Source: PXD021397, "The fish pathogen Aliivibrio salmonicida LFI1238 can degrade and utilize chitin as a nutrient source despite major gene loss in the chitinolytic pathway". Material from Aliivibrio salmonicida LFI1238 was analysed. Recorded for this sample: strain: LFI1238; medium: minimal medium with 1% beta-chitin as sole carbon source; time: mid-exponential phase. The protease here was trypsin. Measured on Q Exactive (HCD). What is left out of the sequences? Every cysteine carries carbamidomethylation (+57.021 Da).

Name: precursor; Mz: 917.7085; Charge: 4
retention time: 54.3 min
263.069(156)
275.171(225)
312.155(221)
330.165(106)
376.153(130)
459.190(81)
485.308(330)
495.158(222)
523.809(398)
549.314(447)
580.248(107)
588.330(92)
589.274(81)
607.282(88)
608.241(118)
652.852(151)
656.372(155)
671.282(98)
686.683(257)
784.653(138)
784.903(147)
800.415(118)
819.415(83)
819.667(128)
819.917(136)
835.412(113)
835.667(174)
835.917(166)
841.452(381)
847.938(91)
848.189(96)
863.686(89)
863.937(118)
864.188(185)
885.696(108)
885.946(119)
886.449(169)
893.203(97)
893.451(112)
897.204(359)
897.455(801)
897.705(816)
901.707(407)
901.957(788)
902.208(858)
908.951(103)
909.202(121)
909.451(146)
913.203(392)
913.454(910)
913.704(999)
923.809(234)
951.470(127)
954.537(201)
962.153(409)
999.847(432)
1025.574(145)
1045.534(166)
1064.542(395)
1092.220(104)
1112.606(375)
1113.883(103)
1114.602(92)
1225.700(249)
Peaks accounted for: 312.155 b(3)-H2O; 330.165 b(3); 459.190 b(4)-H2O; 523.809 y(8) 2+; 549.314 y(4); 588.330 y(9) 2+; 607.282 b(6)-CH4SO; 652.852 y(10) 2+; 671.282 b(6); 686.683 y(17) 3+; 800.415 y(20) 3+; 835.412 y(28) 4+; 835.667 y(28) 4+ 13C; 835.917 y(28) 4+ 13C2; 863.686 y(29) 4+; 863.937 y(29) 4+ 13C; 864.188 y(29) 4+ 13C2; 901.707 precursor-CH4SO 4+; 901.957 precursor-CH4SO 4+ 13C; 902.208 precursor-CH4SO 4+ 13C2; 913.203 precursor-H2O 4+; 913.454 precursor-NH3 4+; 913.704 precursor-NH3 4+ 13C; 923.809 y(23) 3+; 951.470 y(16) 2+; 962.153 y(24) 3+; 999.847 y(25) 3+; 1045.534 y(26) 3+; 1064.542 y(27) 3+
Sequence: ESLM(ox)GHIDIQELIDRGPENAEEELRLDIFNR, 90%
Mods: oxidation on M4; Elemental formula: C156H251N45O55S; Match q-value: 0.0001; From protein: Fumarate hydratase class I (VSAL_I1347, B6EKE8); Position in protein: 218-248; Taxon: Aliivibrio salmonicida; Residues whose order the peaks leave open: E1-S2, I9-E11, L12-D14, G16-E21, L24-D27, I28-R31